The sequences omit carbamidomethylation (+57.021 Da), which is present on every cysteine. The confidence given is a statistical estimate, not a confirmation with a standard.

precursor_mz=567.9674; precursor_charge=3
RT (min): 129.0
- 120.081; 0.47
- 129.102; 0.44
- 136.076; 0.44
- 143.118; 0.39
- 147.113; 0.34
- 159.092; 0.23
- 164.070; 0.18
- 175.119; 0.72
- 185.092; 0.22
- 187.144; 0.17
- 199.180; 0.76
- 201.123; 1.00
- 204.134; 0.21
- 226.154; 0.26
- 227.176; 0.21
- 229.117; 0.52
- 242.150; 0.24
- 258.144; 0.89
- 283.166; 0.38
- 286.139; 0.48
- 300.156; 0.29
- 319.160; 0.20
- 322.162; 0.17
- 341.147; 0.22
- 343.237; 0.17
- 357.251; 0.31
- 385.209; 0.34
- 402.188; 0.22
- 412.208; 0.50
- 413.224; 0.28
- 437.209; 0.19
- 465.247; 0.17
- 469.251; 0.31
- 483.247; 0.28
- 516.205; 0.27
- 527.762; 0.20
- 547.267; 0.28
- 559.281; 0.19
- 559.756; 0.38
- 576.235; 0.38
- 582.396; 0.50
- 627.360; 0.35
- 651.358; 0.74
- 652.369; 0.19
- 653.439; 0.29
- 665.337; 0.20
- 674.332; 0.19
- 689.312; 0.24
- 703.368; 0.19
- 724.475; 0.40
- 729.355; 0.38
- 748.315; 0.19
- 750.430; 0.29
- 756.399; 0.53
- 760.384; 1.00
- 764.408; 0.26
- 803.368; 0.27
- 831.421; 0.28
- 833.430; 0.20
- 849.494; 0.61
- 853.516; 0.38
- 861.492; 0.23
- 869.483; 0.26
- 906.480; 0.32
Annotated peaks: 199.180 -> a2 | 175.119 -> y1 | 756.399 -> y6 | 729.355 -> y12-H2O(2+) | 627.360 -> y5 | 413.224 -> y3 | 869.483 -> y7 | 227.176 -> b2 | 674.332 -> y11(2+) | 559.281 -> y9(2+)
Assignment: ILQTETM[Oxidation]IETLTHR, 99%
Modifications: oxidation on M7
Precursor mass error: +2.1 ppm
Matched intensity: 17%
Stretches of unproven order: T4-E5, T6-M7, T10-L11, T12-H13
Likely interfering peptide: M[Oxidation]AIDEINAAGGVEVDGK [z=3] - 147.113 -> y1 | 204.134 -> y2 | 319.160 -> y3 | 576.235 -> b5 | 689.312 -> b6 | 760.384 -> y8 | 831.421 -> y9

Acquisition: Sample conditions: organism: Synechococcus; treatment: cyanophage infection. Proteins were proteolysed with trypsin. Acquisition details: instrument Q Exactive, fragmentation HCD.